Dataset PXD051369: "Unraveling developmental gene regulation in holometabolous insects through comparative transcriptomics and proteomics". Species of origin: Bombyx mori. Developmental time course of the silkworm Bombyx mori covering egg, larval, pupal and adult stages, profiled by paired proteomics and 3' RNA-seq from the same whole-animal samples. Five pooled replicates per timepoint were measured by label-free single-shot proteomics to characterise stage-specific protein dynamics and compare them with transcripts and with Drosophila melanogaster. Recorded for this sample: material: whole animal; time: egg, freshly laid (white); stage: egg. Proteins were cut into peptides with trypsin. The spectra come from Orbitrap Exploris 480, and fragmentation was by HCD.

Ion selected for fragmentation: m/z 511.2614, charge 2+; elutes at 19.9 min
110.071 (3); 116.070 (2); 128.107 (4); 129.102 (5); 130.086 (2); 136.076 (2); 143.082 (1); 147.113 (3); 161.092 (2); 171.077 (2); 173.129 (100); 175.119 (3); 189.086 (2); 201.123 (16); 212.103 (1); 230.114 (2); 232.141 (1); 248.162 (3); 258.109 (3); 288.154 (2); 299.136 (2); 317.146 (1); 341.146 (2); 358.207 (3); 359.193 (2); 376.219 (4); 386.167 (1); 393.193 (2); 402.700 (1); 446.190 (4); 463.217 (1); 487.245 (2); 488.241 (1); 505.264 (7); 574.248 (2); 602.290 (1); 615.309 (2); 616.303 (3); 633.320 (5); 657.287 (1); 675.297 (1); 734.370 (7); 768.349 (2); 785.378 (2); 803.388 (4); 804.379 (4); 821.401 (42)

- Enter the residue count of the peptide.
  9 residues in total.

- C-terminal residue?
  K = lysine.

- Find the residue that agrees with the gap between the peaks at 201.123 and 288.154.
  The observed gap, 87.031, agrees with the residue mass of serine (S), 87.032.

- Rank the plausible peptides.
  SISTQEQTK
Confidence: 99%
Close rivals: none in contention

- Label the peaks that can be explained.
  * 173.129 = a2
* 821.401 = y7
* 201.123 = b2
* 505.264 = y4
* 734.370 = y6
* 633.320 = y5
* 129.102 = y1-H2O
* 803.388 = y7-H2O
* 804.379 = y7-NH3
* 376.219 = y3
* 446.190 = int STQE
* 248.162 = y2
* 147.113 = y1
* 258.109 = int QE
* 358.207 = y3-H2O
* 359.193 = y3-NH3
* 161.092 = int ST-CO
* 230.114 = int TQ
* 171.077 = int ST-H2O
* 189.086 = int ST
* 615.309 = y5-H2O
* 299.136 = int STQ-H2O
* 288.154 = b3
* 130.086 = y1-NH3
* 317.146 = int STQ
* 212.103 = int TQ-H2O
* 386.167 = int QEQ
* 488.241 = y4-NH3